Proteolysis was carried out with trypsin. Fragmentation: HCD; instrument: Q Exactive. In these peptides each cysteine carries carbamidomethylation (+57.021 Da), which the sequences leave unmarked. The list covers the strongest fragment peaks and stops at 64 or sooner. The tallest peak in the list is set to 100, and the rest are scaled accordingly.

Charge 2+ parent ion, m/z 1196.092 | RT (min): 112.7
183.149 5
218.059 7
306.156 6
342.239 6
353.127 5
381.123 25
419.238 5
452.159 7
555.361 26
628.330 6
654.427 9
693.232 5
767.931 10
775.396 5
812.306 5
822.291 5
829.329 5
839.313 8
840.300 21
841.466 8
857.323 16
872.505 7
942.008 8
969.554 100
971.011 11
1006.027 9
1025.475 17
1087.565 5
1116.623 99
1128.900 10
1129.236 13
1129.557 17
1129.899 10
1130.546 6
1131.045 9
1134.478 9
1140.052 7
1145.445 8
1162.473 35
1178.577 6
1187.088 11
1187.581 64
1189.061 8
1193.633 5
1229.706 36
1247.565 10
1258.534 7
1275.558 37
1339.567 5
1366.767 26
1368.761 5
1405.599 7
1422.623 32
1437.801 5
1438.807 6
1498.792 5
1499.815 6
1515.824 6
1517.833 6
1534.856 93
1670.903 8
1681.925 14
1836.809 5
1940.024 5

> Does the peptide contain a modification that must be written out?
No modifications to list.

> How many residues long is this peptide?
Its length is 22 residues.

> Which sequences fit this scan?
CGYAGSNFPAHIFPSMVGRPII
How sure: very strong

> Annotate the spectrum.
b2 = 218.059, internal PAH = 306.156, y3 = 342.239, a3 = 353.127, b3 = 381.123, internal PAHI = 419.238, b4 = 452.159, y5 = 555.361, y6 = 654.427, b7-NH3 = 693.232, y14^2 = 767.931, a8 = 829.329, b8-H2O = 839.313, b8-NH3 = 840.300, y15^2 = 841.466, b8 = 857.323, y8 = 872.505, y17^2 = 942.008, y9 = 969.554, y19^2 = 1006.027, b19^2 = 1025.475, y20^2 = 1087.565, y10 = 1116.623, b21^2 = 1130.546, b21^2 M+1 = 1131.045, a11 = 1134.478, b11-NH3 = 1145.445, b11 = 1162.473, precursor-H2O^2 = 1187.088, precursor-NH3^2 = 1187.581, y11 = 1229.706, a12 = 1247.565, b12-NH3 = 1258.534, b12 = 1275.558, y12 = 1366.767, b13-NH3 = 1405.599, b13 = 1422.623, y13 = 1437.801, y13 M+1 = 1438.807, y14-NH3 = 1517.833, y14 = 1534.856, y15 = 1681.925, b17 = 1836.809, y18 = 1940.024